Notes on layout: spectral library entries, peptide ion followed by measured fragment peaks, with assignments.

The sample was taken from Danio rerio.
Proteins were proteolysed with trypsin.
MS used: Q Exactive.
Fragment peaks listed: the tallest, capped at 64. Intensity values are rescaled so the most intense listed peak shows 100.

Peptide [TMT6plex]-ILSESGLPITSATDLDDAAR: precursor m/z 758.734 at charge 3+
(116.071 11%); (149.038 9%); (175.119 11%) (y1)
(183.150 51%) (LP-CO internal); (211.144 13%) (LP internal); (230.171 12%) (tag ion)
(317.194 18%) (y3); (343.254 12%) (b1); (432.221 34%) (y4)
(456.339 11%) (b2); (660.331 19%) (y6); (816.467 100%) (b6)
(876.404 17%) (y8); (901.558 36%) (a7); (929.551 43%) (b7)
(1034.472 15%) (y10); (1135.524 19%) (y11)
Certainty: very strong, 99%